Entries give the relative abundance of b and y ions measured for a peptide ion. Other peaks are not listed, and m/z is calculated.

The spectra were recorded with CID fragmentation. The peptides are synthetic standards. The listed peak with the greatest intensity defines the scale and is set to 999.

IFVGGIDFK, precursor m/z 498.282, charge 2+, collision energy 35
261.160 (Intensität 410) "b2+",
261.650 (Intensität 50) "y4++",
294.181 (Intensität 40) "y2+",
360.228 (Intensität 90) "b3+",
368.205 (Intensität 20) "y7++",
409.208 (Intensität 20) "y3+",
417.250 (Intensität 30) "b4+",
441.740 (Intensität 40) "y8++",
474.271 (Intensität 10) "b5+",
522.292 (Intensität 10) "y4+",
579.314 (Intensität 70) "y5+",
587.355 (Intensität 20) "b6+",
636.335 (Intensität 370) "y6+",
702.382 (Intensität 40) "b7+",
735.404 (Intensität 999) "y7+",
849.451 (Intensität 10) "b8+",
882.472 (Intensität 70) "y8+"

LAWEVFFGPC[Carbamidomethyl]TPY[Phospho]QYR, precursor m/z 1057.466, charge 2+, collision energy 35
466.241 (Intensität 10) "y3+",
500.250 (Intensität 30) "b4+",
599.319 (Intensität 60) "b5+",
709.271 (Intensität 10) "y4+",
746.387 (Intensität 160) "b6+",
758.310 (Intensität 20) "y11++",
806.323 (Intensität 380) "y5+",
807.844 (Intensität 160) "y12++",
872.365 (Intensität 20) "y13++",
893.456 (Intensität 350) "b7+",
907.371 (Intensität 120) "y6+",
950.477 (Intensität 280) "b8+",
965.405 (Intensität 130) "y14++",
1067.402 (Intensität 30) "y7+",
1164.454 (Intensität 619) "y8+",
1207.560 (Intensität 50) "b10+",
1221.476 (Intensität 999) "y9+",
1308.608 (Intensität 150) "b11+",
1368.544 (Intensität 360) "y10+",
1515.613 (Intensität 270) "y11+",
1614.681 (Intensität 50) "y12+",
1648.691 (Intensität 10) "b13+",
1939.812 (Intensität 20) "b15+"

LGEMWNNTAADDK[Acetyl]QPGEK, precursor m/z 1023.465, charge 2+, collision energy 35
333.177 (Intensität 30) "y3+",
430.230 (Intensität 999) "y4+",
431.196 (Intensität 200) "b4+",
558.288 (Intensität 80) "y5+",
601.288 (Intensität 10) "y11++",
617.275 (Intensität 80) "b5+",
715.331 (Intensität 30) "y13++",
728.394 (Intensität 230) "y6+",
731.318 (Intensität 50) "b6+",
744.825 (Intensität 10) "b13++",
808.371 (Intensität 80) "y14++",
808.854 (Intensität 20) "b14++",
843.421 (Intensität 290) "y7+",
845.361 (Intensität 90) "b7+",
873.891 (Intensität 50) "y15++",
885.891 (Intensität 40) "b16++",
938.413 (Intensität 40) "y16++",
946.409 (Intensität 60) "b8+",
950.413 (Intensität 30) "b17++",
958.448 (Intensität 430) "y8+",
966.923 (Intensität 20) "y17++",
1029.485 (Intensität 90) "y9+",
1088.483 (Intensität 80) "b10+",
1100.522 (Intensität 390) "y10+",
1201.570 (Intensität 250) "y11+",
1203.510 (Intensität 170) "b11+",
1315.612 (Intensität 230) "y12+",
1318.537 (Intensität 150) "b12+",
1429.655 (Intensität 260) "y13+",
1488.642 (Intensität 90) "b13+",
1615.735 (Intensität 100) "y14+",
1616.701 (Intensität 500) "b14+",
1899.818 (Intensität 30) "b17+"

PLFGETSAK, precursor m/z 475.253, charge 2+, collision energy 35
211.144 (Intensität 210) "b2+",
358.213 (Intensität 60) "b3+",
406.230 (Intensität 50) "y4+",
426.727 (Intensität 10) "y8++",
535.272 (Intensität 20) "y5+",
544.277 (Intensität 20) "b5+",
592.294 (Intensität 200) "y6+",
739.362 (Intensität 999) "y7+",
803.393 (Intensität 10) "b8+",
852.446 (Intensität 110) "y8+"

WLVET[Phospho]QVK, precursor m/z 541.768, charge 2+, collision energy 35
246.181 (Intensität 40) "y2+",
300.171 (Intensität 330) "b2+",
374.240 (Intensität 50) "y3+",
399.239 (Intensität 110) "b3+",
448.728 (Intensität 130) "y7++",
528.282 (Intensität 50) "b4+",
555.254 (Intensität 40) "y4+",
684.296 (Intensität 230) "y5+",
783.365 (Intensität 999) "y6+",
837.354 (Intensität 10) "b6+",
896.449 (Intensität 80) "y7+",
936.423 (Intensität 30) "b7+"

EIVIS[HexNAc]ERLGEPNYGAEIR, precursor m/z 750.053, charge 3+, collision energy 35
243.134 (Intensität 90) "b2+",
244.645 (Intensität 30) "y4++",
288.203 (Intensität 40) "y2+",
342.202 (Intensität 110) "b3+",
417.246 (Intensität 50) "y3+",
455.286 (Intensität 80) "b4+",
460.235 (Intensität 909) "y8++",
488.283 (Intensität 50) "y4+",
515.774 (Intensität 30) "b7++",
524.757 (Intensität 130) "y9++",
545.304 (Intensität 180) "y5+",
553.267 (Intensität 50) "y10++",
572.316 (Intensität 20) "b8++",
600.827 (Intensität 60) "b9++",
609.809 (Intensität 50) "y11++",
665.348 (Intensität 440) "b10++",
687.860 (Intensität 110) "y12++",
708.367 (Intensität 110) "y6+",
713.875 (Intensität 20) "b11++",
822.410 (Intensität 40) "y7+",
852.428 (Intensität 210) "b13++",
880.939 (Intensität 60) "b14++",
897.437 (Intensität 669) "y14++",
916.457 (Intensität 20) "b15++",
919.463 (Intensität 440) "y8+",
953.979 (Intensität 759) "y15++",
980.979 (Intensität 60) "b16++",
1003.513 (Intensität 999) "y16++",
1030.542 (Intensität 20) "b7+",
1037.521 (Intensität 20) "b17++",
1048.506 (Intensität 40) "y9+",
1060.055 (Intensität 70) "y17++",
1105.527 (Intensität 20) "y10+",
1143.626 (Intensität 30) "b8+",
1200.647 (Intensität 30) "b9+",
1329.690 (Intensität 100) "b10+"

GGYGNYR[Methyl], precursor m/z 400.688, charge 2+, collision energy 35
189.135 (Intensität 60) "y1+",
278.114 (Intensität 170) "b3+",
335.135 (Intensität 100) "b4+",
343.666 (Intensität 999) "y5++",
352.198 (Intensität 130) "y2+",
372.177 (Intensität 60) "y6++",
449.178 (Intensität 20) "b5+",
466.241 (Intensität 160) "y3+",
523.262 (Intensität 699) "y4+",
612.241 (Intensität 10) "b6+",
686.326 (Intensität 60) "y5+"

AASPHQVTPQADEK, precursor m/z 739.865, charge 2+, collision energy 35
276.155 (Intensität 180) "y2+",
391.182 (Intensität 70) "y3+",
445.230 (Intensität 20) "b9++",
462.219 (Intensität 80) "y4+",
464.225 (Intensität 80) "b5+",
508.256 (Intensität 30) "y9++",
576.786 (Intensität 549) "y10++",
590.278 (Intensität 20) "y5+",
592.284 (Intensität 190) "b6+",
602.291 (Intensität 20) "b12++",
625.312 (Intensität 999) "y11++",
666.813 (Intensität 20) "b13++",
668.828 (Intensität 150) "y12++",
687.331 (Intensität 579) "y6+",
691.352 (Intensität 360) "b7+",
704.347 (Intensität 110) "y13++",
788.378 (Intensität 559) "y7+",
792.400 (Intensität 310) "b8+",
887.447 (Intensität 519) "y8+",
889.453 (Intensität 30) "b9+",
1015.505 (Intensität 300) "y9+",
1017.511 (Intensität 70) "b10+",
1088.548 (Intensität 100) "b11+",
1152.564 (Intensität 100) "y10+",
1203.575 (Intensität 330) "b12+",
1249.617 (Intensität 50) "y11+",
1332.618 (Intensität 50) "b13+"

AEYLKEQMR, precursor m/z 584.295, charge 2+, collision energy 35
175.119 (Intensität 20) "y1+",
201.087 (Intensität 80) "b2+",
306.159 (Intensität 40) "y2+",
346.181 (Intensität 80) "y5++",
364.150 (Intensität 350) "b3+",
402.723 (Intensität 70) "y6++",
434.218 (Intensität 160) "y3+",
477.234 (Intensität 80) "b4+",
484.255 (Intensität 999) "y7++",
548.776 (Intensität 90) "y8++",
563.261 (Intensität 579) "y4+",
691.356 (Intensität 589) "y5+",
734.372 (Intensität 70) "b6+",
804.440 (Intensität 270) "y6+",
862.430 (Intensität 30) "b7+",
967.503 (Intensität 170) "y7+",
993.471 (Intensität 50) "b8+"

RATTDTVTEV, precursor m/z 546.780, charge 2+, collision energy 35
247.129 (Intensität 109) "y2+",
348.177 (Intensität 391) "y3+",
373.196 (Intensität 152) "b7++",
423.719 (Intensität 195) "b8++",
430.241 (Intensität 65) "b4+",
447.245 (Intensität 109) "y4+",
488.241 (Intensität 652) "b9++",
646.315 (Intensität 87) "b6+",
745.384 (Intensität 999) "b7+",
846.432 (Intensität 630) "b8+",
975.474 (Intensität 326) "b9+"

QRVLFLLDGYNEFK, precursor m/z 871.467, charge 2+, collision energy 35
285.167 (Intensität 30) "b2+",
294.181 (Intensität 100) "y2+",
384.235 (Intensität 20) "b3+",
423.224 (Intensität 20) "y3+",
497.319 (Intensität 40) "b4+",
537.267 (Intensität 50) "y4+",
644.388 (Intensität 80) "b5+",
660.359 (Intensität 20) "b11++",
679.853 (Intensität 10) "y11++",
700.330 (Intensität 20) "y5+",
724.880 (Intensität 50) "b12++",
729.387 (Intensität 20) "y12++",
757.352 (Intensität 999) "y6+",
798.414 (Intensität 80) "b13++",
807.438 (Intensität 90) "y13++",
985.463 (Intensität 879) "y8+",
1042.604 (Intensität 30) "b9+",
1098.547 (Intensität 90) "y9+",
1205.668 (Intensität 90) "b10+",
1245.615 (Intensität 70) "y10+",
1319.711 (Intensität 40) "b11+",
1358.699 (Intensität 40) "y11+",
1448.753 (Intensität 250) "b12+",
1457.767 (Intensität 60) "y12+",
1595.822 (Intensität 70) "b13+"